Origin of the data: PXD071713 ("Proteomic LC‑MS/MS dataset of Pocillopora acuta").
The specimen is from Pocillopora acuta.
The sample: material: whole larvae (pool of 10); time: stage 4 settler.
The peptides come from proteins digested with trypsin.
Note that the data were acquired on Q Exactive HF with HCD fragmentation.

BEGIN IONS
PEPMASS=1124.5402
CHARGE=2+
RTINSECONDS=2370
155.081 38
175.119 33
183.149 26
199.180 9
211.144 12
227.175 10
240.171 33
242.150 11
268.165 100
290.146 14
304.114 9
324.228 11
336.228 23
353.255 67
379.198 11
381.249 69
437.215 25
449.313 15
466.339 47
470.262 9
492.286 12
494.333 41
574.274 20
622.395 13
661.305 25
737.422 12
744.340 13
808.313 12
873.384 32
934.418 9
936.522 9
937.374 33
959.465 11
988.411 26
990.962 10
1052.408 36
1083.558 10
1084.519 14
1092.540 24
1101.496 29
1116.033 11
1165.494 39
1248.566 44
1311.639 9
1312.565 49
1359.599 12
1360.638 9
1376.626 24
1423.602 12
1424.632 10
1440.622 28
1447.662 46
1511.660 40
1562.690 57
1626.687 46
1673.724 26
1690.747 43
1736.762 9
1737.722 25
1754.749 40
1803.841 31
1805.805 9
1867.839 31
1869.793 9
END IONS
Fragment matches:
268.165	b3+
381.249	b4+
353.255	a4+
1562.690	y13-CH4SO+
1312.565	y10+
466.339	a5+
1626.687	y13+
1447.662	y12-CH4SO+
1248.566	y10-CH4SO+
1690.747	y14-CH4SO+
494.333	b5+
1511.660	y12+
1754.749	y14+
1165.494	y9+
155.081	b2+
1052.408	y8+
175.119	y1+
240.171	a3+
873.384	y7-CH4SO+
1867.839	y15+
1803.841	y15-CH4SO+
1101.496	y9-CH4SO+
1440.622	y11+
988.411	y8-CH4SO+
183.149	internal PI-CO
437.215	y3+
661.305	y5+
1737.722	y14-NH3+
1376.626	y11-CH4SO+
1092.540	parent-CH4SO++
574.274	y4+
290.146	y2+
744.340	y6-CH4SO+
622.395	b6+
737.422	b7+
211.144	internal PI
1423.602	y11-NH3+
242.150	internal LQ
1116.033	parent-NH3++
324.228	internal PIL
990.962	y16++
227.175	internal IL
934.418	y15++
199.180	internal IL-CO
936.522	b9+
470.262	internal LLQD
Match: GPILLQDAQFLDEM(ox)SHFDR (99%)
Modified residues: oxidation on M14; Molecular formula: C99H150N26O32S; Calculated mass: 2247.0630 Da; Mass error: +1.3 ppm; Matched intensity: 85%; Backbone bonds with an ion: 15 of 18; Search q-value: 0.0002; Precursor neutral mass: 2247.066 Da; Order not fixed by the main ion series: G1-P2, D12-M14